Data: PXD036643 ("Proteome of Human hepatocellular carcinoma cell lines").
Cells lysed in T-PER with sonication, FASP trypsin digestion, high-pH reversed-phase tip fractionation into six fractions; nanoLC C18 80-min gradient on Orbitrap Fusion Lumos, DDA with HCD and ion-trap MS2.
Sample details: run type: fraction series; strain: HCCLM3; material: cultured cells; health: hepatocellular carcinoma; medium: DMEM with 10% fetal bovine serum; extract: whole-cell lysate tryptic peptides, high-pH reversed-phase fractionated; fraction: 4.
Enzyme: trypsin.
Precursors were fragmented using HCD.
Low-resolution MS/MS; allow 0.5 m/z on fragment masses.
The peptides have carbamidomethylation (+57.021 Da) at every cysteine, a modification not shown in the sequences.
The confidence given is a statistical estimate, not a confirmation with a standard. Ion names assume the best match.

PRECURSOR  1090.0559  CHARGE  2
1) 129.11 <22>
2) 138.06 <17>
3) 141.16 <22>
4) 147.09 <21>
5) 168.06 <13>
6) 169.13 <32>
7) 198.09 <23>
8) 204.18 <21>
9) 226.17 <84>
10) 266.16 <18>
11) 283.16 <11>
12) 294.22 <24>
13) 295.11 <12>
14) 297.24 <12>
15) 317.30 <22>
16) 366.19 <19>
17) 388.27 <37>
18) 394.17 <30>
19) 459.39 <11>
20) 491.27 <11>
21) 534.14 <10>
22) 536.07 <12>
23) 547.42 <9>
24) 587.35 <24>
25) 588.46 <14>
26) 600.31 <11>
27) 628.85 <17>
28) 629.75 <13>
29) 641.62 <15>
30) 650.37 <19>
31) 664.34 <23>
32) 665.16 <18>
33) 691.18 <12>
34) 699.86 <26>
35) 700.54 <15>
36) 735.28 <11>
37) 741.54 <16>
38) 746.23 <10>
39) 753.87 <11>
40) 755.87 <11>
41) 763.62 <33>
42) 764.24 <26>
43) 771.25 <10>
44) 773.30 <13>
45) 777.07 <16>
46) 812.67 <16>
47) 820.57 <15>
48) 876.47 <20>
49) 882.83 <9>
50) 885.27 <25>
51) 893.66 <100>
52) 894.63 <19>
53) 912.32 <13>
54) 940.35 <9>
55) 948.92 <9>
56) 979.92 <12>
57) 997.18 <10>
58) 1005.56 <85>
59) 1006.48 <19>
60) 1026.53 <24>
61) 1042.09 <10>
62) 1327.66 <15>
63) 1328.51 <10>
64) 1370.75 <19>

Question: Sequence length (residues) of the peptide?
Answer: Number of residues: 21.

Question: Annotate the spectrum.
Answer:
  129.11 y1-H2O
  141.16 a2
  147.09 y1
  169.13 b2
  266.16 b3
  317.30 y3
  366.19 a4
  388.27 y4
  394.17 b4
  459.39 y5
  491.27 b5
  587.35 y7
  876.47 y9
  893.66 y17++

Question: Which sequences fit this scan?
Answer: {"PAPQPPVPRPEHCEGAAAGLK": 0.99}

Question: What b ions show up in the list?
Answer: b2, b3, b4 and b5.